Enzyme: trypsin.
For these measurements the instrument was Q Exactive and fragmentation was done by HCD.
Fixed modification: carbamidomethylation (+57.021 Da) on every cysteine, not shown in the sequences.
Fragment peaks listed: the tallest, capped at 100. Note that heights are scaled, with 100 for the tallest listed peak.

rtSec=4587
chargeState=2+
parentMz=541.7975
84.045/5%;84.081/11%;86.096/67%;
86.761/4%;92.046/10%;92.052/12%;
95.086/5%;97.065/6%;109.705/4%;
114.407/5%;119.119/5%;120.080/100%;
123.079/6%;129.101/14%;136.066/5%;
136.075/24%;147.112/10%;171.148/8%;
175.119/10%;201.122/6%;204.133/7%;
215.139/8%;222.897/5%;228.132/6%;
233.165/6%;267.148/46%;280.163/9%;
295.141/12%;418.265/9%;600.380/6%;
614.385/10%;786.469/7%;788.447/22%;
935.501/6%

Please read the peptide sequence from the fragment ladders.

The precursor has m/z 541.7975 and charge 2+, which gives a neutral mass of 1081.580 Da.

In the y series, reading runs from the C-terminus and begins at water plus a proton (19.018):
y1 147.112: +128.094 = K
y2 204.133: +57.021 = G
y4 418.265: +214.132 = a gap, perhaps L/I + T
y6 614.385: +196.120 = a gap, perhaps P + V
y8 788.447: +174.062 = tentatively S + S
Last y ion to whole peptide (MH+): 294.14 = tentatively F + F

These singly charged ions give only part of the sequence: [gap 294.14][gap 174.062][gap 196.120][gap 214.132]GK.

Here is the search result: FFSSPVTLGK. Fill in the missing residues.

FF accounts for the 294.14 gap (calc. 294.137).
SS accounts for the 174.062 gap (calc. 174.064).
PV accounts for the 196.120 gap (calc. 196.121).
TL accounts for the 214.132 gap (calc. 214.132).
The peptide's calculated mass is 1081.581 Da.

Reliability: very strong, 99%
Peak annotations: 120.080 F immonium; 86.096 L/I immonium; 267.148 a2; 788.447 y8; 129.101 y1-H2O; 295.141 b2; 84.081 K-NH3 immonium; 147.112 y1; 614.385 y6; 418.265 y4; 215.139 int TL; 204.133 y2; 201.122 int VT